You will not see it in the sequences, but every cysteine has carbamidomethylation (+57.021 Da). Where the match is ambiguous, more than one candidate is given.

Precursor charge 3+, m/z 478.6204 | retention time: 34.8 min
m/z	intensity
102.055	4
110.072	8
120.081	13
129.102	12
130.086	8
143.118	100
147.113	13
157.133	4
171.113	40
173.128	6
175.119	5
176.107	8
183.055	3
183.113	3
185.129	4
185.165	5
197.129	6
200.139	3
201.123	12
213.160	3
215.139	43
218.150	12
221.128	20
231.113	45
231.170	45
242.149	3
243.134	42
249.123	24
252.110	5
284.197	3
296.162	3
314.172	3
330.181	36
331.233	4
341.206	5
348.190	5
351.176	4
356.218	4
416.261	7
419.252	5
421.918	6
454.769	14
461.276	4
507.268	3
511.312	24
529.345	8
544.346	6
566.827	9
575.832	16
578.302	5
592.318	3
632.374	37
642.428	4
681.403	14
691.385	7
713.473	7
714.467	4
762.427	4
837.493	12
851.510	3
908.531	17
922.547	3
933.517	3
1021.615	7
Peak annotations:
147.113  y1
218.150  y2
331.233  y3
544.346  y5
681.403  y6
341.206  y6 2+
851.510  y8
922.547  y9
1021.615  y10
511.312  y10 2+
575.832  y11 2+
632.374  y12 2+
421.918  y12 3+
171.113  b2
284.197  b3
129.102  y1-H2O
130.086  y1-NH3
200.139  y2-H2O
201.123  y2-NH3
566.827  y11-H2O 2+
143.118  a2
157.133  int(LA-CO)
185.129  int(LA)
185.165  int(VL-CO)
213.160  int(VL)
242.149  int(AGI)
252.110  int(HN)
351.176  int(HNV)
102.055  immonium E
110.072  immonium H
Candidates:
1. AVLEVAGIHNVLAK, probability 0.99
Chemical formula: C65H112N18O18 | Theoretical neutral mass: 1432.8402 Da | Matched intensity: 47% | Bond coverage: 10 of 13 | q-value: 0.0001
Probably mixed in: EIALILQR, 2+, precursor 478.30. Ions: y1 175.119, b2 243.134, b3 314.172, y3 416.261, y4 529.345, y5 642.428

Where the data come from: Conditions of this sample: method: data-dependent acquisition. The enzyme used for digestion was trypsin. Fragmented by HCD.